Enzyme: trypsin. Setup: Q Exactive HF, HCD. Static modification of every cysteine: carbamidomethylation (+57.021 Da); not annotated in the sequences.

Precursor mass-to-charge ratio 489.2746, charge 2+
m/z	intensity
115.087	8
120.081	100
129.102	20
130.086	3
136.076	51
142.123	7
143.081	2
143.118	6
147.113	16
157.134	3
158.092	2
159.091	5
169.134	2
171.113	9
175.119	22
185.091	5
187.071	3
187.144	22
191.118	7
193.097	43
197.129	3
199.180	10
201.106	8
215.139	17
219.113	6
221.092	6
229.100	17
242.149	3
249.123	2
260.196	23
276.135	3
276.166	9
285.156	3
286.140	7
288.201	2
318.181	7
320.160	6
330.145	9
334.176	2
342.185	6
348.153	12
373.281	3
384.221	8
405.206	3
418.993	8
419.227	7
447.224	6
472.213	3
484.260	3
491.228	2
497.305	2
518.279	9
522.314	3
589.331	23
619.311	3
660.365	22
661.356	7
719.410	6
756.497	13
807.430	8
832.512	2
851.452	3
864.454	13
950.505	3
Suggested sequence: LGFAALETR, 0.99
Calculated monoisotopic mass: 976.5342 Da; Precursor mass error: +0.5 ppm
Annotated peaks:
115.087	8	unknown
120.081	100	Imm-F
129.102	20	unknown
130.086	3	unknown
136.076	51	unknown
142.123	7	unknown
143.081	2	unknown
143.118	6	a2
147.113	16	unknown
157.134	3	unknown
158.092	2	y1-NH3
159.091	5	unknown
169.134	2	unknown
171.113	9	b2
175.119	22	y1
185.091	5	unknown
187.071	3	unknown
187.144	22	unknown
191.118	7	unknown
193.097	43	unknown
197.129	3	unknown
199.180	10	unknown
201.106	8	unknown
215.139	17	unknown
219.113	6	unknown
221.092	6	unknown
229.100	17	unknown
242.149	3	unknown
249.123	2	unknown
260.196	23	unknown
276.135	3	internal GFA
276.166	9	y2
285.156	3	unknown
286.140	7	unknown
288.201	2	unknown
318.181	7	b3
320.160	6	unknown
330.145	9	unknown
334.176	2	unknown
342.185	6	unknown
348.153	12	unknown
373.281	3	unknown
384.221	8	unknown
405.206	3	y3
418.993	8	unknown
419.227	7	unknown
447.224	6	unknown
472.213	3	unknown
484.260	3	unknown
491.228	2	unknown
497.305	2	unknown
518.279	9	unknown
522.314	3	unknown
589.331	23	y5
619.311	3	unknown
660.365	22	y6
661.356	7	unknown
719.410	6	unknown
756.497	13	unknown
807.430	8	y7
832.512	2	unknown
851.452	3	unknown
864.454	13	y8
950.505	3	unknown